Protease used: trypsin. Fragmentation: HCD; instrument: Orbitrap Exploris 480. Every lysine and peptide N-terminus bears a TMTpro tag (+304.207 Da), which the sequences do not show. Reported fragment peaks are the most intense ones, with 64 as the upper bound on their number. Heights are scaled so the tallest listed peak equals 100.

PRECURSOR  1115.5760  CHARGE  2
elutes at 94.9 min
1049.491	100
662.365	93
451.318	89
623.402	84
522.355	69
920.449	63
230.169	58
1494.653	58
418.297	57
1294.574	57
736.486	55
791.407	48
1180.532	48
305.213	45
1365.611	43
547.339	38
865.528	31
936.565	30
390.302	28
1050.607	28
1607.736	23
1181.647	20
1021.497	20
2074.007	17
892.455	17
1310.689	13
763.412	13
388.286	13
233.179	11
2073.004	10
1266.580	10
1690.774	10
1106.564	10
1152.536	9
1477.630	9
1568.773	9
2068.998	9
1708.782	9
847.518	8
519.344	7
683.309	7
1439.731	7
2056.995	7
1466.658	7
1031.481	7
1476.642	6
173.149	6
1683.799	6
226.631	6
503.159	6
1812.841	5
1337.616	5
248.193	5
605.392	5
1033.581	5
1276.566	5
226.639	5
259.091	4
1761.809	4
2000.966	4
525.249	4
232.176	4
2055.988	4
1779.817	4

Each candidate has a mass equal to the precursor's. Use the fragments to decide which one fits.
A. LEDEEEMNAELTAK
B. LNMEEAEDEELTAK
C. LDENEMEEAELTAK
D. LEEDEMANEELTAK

A, which is LEDEEEMNAELTAK. Matched b and y ions by option: 26 for A, 12 for B, 16 for C and 18 for D.

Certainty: 99%
Ions assigned: 259.091 [internal EE]; 305.213 [intact tag]; 390.302 [a(1)]; 418.297 [b(1)]; 451.318 [y(1)]; 503.159 [internal EDEE]; 519.344 [a(2)]; 522.355 [y(2)]; 547.339 [b(2)]; 605.392 [y(3)-H2O]; 623.402 [y(3)]; 662.365 [b(3)]; 736.486 [y(4)]; 763.412 [a(4)]; 791.407 [b(4)]; 847.518 [y(5)-H2O]; 865.528 [y(5)]; 892.455 [a(5)]; 920.449 [b(5)]; 936.565 [y(6)]; 1021.497 [a(6)]; 1031.481 [b(6)-H2O]; 1033.581 [y(7)-NH3]; 1049.491 [b(6)]; 1050.607 [y(7)]; 1106.564 [prec-H2O(2+)]; 1152.536 [a(7)]; 1180.532 [b(7)]; 1181.647 [y(8)]; 1266.580 [a(8)]; 1276.566 [b(8)-H2O]; 1294.574 [b(8)]; 1310.689 [y(9)]; 1337.616 [a(9)]; 1365.611 [b(9)]; 1439.731 [y(10)]; 1466.658 [a(10)]; 1476.642 [b(10)-H2O]; 1477.630 [b(10)-NH3]; 1494.653 [b(10)]; 1568.773 [y(11)]; 1607.736 [b(11)]; 1683.799 [y(12)]; 1690.774 [b(12)-H2O]; 1708.782 [b(12)]; 1761.809 [b(13)-H2O]; 1779.817 [b(13)]; 1812.841 [y(13)]